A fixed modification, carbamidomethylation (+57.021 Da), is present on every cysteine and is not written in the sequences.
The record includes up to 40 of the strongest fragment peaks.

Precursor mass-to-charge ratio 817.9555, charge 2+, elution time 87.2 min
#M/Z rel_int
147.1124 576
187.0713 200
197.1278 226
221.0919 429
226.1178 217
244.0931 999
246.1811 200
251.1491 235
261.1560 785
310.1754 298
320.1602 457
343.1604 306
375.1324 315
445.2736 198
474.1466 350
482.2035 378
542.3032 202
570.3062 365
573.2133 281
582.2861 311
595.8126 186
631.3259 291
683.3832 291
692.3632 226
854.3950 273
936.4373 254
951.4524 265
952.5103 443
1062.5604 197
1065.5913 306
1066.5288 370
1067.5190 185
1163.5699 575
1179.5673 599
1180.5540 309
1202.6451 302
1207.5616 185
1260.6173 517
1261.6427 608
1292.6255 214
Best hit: GYVLHLHELQALNK
Confidence: 99%
PTMs: none
Monoisotopic mass: 1633.8940 Da
Mass error: +1.5 ppm
Share of listed intensity explained: 40%
Backbone bonds with an ion: 10 of 13
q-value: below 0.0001
Source protein: Sterol 26-hydroxylase, mitochondrial (Cyp27a1, P17178)
Residues: 78-91
Precursor neutral mass: 1633.896 Da
Order not shown by the fragments: G1-Y2, H7-L9
Peaks accounted for:
147.1124 → y1
261.1560 → y2
445.2736 → y4
952.5103 → y8
1065.5913 → y9
1202.6451 → y10
221.0919 → b2
320.1602 → b3
570.3062 → b5
683.3832 → b6
1062.5604 → b9
595.8126 → b10^2
1261.6427 → b11
631.3259 → b11^2
542.3032 → a5

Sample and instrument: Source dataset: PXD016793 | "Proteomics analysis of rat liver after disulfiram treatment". Biological source: Rattus norvegicus. Experimental condition: strain: Sprague-Dawley; material: liver; treatment: none (standard diet alone); dose: 0 mg/kg body weight; medium: standard diet; time: 12 weeks. The protease here was trypsin. The instrument was Q Exactive, and the fragmentation method was HCD.